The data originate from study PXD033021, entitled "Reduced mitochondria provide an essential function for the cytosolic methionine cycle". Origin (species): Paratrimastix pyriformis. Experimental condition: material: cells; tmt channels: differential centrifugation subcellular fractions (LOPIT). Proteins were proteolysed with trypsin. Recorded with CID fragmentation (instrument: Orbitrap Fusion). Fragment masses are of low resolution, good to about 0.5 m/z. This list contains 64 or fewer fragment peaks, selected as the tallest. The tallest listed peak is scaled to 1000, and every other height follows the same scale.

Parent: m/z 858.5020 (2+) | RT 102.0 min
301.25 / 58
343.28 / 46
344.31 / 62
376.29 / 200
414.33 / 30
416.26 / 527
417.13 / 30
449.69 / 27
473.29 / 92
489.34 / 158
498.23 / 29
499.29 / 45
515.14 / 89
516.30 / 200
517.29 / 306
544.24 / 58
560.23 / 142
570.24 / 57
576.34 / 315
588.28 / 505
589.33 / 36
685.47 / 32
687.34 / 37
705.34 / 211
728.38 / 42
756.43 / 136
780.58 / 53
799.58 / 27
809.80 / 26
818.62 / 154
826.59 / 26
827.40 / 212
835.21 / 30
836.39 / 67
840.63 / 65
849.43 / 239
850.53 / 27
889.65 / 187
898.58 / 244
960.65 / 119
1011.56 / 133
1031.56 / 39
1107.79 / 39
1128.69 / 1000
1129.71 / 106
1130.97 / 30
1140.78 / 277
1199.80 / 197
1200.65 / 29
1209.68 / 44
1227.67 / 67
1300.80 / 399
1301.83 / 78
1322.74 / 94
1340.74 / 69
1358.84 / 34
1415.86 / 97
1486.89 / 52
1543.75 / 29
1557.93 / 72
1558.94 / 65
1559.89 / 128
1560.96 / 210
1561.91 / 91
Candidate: [TMT6plex]-AN[Deamidated]TAPAAAIESIK[TMT6plex] (probable, 95%)
Mods: a TMT 6/10/11-plex tag on the N-terminus, deamidation on N2 and a TMT 6/10/11-plex tag on K13
Elemental formula: C70[13C]8H132N16[15N]2O24
Precursor error: +1.4 ppm
Share of listed intensity explained: 82%
Backbone bonds with an ion: 12 of 12
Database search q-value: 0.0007
Taxon: Paratrimastix pyriformis
Neutral mass: 1714.989 Da
Order not fixed by the main ion series: none
Fragment matches: b1 (301.25), y1 (376.29), b2 (416.26), b2 iso1 (417.13), y2 or a3 (489.34), b3-H2O (499.29), y8^2+ (516.30), b3 (517.29), a4 (560.23), b4-H2O (570.24), y3 (576.34), b4 (588.28), b4 iso1 (589.33), b5 (685.47), y4 (705.34), a6 (728.38), b6 (756.43), y5 (818.62), b7 (827.40), prec-H2O^2+ (849.43), y6 (889.65), b8 (898.58), y7 (960.65), b9 (1011.56), y8 (1031.56), y9 (1128.69), y9 iso1 (1129.71), b10 (1140.78), y10 (1199.80), y10 iso1 (1200.65), b11-H2O (1209.68), b11 (1227.67), y11 (1300.80), y11 iso1 (1301.83), b12-H2O (1322.74), b12 (1340.74), y12 (1415.86)